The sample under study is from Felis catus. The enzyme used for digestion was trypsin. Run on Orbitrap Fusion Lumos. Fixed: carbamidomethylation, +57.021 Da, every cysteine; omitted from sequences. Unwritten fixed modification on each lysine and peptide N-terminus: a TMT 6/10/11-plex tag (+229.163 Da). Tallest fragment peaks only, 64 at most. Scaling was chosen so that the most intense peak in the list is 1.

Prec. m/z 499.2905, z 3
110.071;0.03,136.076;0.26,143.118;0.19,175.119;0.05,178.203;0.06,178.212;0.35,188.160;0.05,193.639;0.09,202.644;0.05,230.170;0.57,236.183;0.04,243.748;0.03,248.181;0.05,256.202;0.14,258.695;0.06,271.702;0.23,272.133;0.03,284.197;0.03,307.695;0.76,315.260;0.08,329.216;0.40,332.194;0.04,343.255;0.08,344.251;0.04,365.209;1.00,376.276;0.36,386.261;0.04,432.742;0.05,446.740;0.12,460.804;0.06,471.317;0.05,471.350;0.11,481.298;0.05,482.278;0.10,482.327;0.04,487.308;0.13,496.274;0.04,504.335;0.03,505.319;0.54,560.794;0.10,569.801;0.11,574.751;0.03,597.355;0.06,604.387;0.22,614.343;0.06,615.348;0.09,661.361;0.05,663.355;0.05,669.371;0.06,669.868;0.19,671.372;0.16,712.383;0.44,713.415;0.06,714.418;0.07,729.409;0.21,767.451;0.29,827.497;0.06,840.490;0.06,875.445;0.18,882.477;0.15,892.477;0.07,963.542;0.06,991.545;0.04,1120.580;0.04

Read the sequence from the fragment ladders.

The 3+ precursor ion, m/z 499.2905, has neutral mass 1494.850 Da.

y ladder from the C-terminus, baseline water + proton = 19.018:
y1 376.276: +357.258 = K(+229.16)
y2 505.319: +129.043 = E
y3 604.387: +99.068 = V
y4 767.451: +163.064 = Y
y5 882.477: +115.026 = D
Last y ion to whole peptide (MH+): 613.38 = unidentified residues

In the b series, reading runs from the N-terminus and begins at a proton (1.007):
b? 729.409: +728.402 = unidentified residues
b? 892.477: +163.068 = Y
b? 991.545: +99.068 = V
b? 1120.580: +129.035 = E
Last b -> MH+ - H2O (whole peptide): 357.27 = K(+229.16)

The steps fix <613.38>DYVEK, where a mass stands for residues that they leave open.

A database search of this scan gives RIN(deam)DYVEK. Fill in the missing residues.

613.38 = (tmt)-RIN(deam) (calculated 613.375)
Total: 1494.845 Da calculated, 1494.850 Da from the precursor.

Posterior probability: 0.98
Peak identities: y_1 +K 376.276 | y_2 +E 505.319 | y_3 +V 604.387 | y_4 +Y 767.451 | y_5 +D 882.477 | b_1^2+ +R 193.639 | b_3^2+ +IN(deam) 307.695 | b_4 +D 729.409 | b_4^2+ 365.209 | b_5 +Y 892.477 | b_5^2+ 446.740 | b_6 +V 991.545 | b_6^2+ 496.274 | b_7 +E 1120.580 | b_7^2+ 560.794 | y_2-H2O 487.308 | y_5-H2O^2+ 432.742 | b_2-NH3 482.327 | b_3-NH3 597.355 | b_4-NH3 712.383 | b_5-NH3 875.445 | a_6 963.542 | immonium Y 136.076 | cleaved tag 230.170